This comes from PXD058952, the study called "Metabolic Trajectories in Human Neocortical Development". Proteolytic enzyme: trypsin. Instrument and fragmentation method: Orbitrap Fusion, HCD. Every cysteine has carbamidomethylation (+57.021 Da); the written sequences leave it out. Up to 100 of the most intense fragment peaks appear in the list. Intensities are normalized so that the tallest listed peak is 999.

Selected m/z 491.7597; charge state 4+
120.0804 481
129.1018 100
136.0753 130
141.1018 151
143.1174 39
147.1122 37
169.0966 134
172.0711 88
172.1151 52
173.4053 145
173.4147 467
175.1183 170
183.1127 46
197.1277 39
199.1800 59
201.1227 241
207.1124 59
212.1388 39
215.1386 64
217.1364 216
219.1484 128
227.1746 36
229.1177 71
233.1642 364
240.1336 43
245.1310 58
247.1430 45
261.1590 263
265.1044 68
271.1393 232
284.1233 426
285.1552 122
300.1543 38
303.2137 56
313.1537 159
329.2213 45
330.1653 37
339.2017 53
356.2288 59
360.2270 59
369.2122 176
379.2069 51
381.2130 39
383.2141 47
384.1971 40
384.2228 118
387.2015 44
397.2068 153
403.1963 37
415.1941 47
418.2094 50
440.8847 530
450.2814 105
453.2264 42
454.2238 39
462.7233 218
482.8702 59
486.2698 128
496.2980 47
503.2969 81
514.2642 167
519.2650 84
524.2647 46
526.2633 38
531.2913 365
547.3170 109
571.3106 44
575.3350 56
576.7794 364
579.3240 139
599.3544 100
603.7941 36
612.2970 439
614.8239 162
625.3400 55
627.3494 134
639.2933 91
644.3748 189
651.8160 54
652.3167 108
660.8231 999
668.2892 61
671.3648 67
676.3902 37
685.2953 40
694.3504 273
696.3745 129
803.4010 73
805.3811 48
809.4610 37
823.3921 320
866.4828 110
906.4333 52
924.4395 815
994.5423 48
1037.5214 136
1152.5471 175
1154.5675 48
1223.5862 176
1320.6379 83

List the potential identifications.
LFVGNLPADITEDEFKR
Chance of being right: 99%
Competing matches: n/a

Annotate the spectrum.
175.1183: y1, 303.2137: y2, 450.2814: y3, 579.3240: y4, 694.3504: y5, 823.3921: y6, 924.4395: y7, 462.7233: y7++, 1037.5214: y8, 519.2650: y8++, 1152.5471: y9, 576.7794: y9++, 1223.5862: y10, 612.2970: y10++, 1320.6379: y11, 660.8231: y11++, 440.8847: y11+++, 261.1590: b2, 360.2270: b3, 531.2913: b5, 644.3748: b6, 805.3811: y6-H2O, 403.1963: y6-H2O++, 906.4333: y7-H2O, 651.8160: y11-H2O++, 652.3167: y11-NH3++, 514.2642: b5-NH3, 627.3494: b6-NH3, 233.1642: a2, 503.2969: a5, 141.1018: int(PA-CO), 169.0966: int(PA), 172.0711: int(GN), 197.1277: int(IT-H2O), 201.1227: int(DI-CO), 215.1386: int(IT), 219.1484: int(FV-CO), 229.1177: int(DI), 247.1430: int(FV), 271.1393: int(VGN), 284.1233: int(PAD), 285.1552: int(GNL), 300.1543: int(ADI), 330.1653: int(DIT), 384.2228: int(VGNL), 397.2068: int(LPAD), 418.2094: int(FVGN), 120.0804: imm. F

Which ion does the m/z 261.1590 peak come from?
Ion: b2. m/z: 261.1590. Corresponds to the first 2 residues (LF), charge 1+.